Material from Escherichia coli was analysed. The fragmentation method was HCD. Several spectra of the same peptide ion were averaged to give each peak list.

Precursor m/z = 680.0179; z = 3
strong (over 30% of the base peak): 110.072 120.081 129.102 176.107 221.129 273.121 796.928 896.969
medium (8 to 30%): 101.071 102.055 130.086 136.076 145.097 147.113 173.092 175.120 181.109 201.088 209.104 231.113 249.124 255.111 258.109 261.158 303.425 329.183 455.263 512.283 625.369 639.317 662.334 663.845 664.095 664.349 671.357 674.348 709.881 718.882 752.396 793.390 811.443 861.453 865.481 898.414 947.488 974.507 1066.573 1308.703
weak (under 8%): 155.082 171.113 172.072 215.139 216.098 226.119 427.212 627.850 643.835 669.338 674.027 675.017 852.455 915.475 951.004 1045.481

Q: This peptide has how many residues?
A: 17 residues.

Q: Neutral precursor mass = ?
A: In daltons, 2037.032, from (m/z − 1.00728) × 3.

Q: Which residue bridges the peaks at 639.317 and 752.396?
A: The peaks are 113.079 apart, matching leucine or isoleucine (L/I) with residue mass 113.084.

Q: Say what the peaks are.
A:
Q immonium	101.071
E immonium	102.055
H immonium	110.072
F immonium	120.081
y1-H2O	129.102
y1-NH3	130.086
Y immonium	136.076
y1	147.113
a2	181.109
b2	209.104
y2	261.158
int. LSQ	329.183
b4	427.212
y10²⁺	627.850
y5	639.317
b11²⁺	643.835
b6	669.338
p-H2O³⁺	674.027
p-NH3³⁺	674.348
y6	752.396
y7	865.481
b8	898.414
y15²⁺	915.475
y16²⁺	951.004
b9	1045.481

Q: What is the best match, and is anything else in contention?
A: HAAFLEDNFKILSQYNK - almost certain, 99%

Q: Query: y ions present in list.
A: y1, y2, y5, y6, y7, y10, y15 and y16.

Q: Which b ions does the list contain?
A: b2, b4, b6, b8, b9 and b11.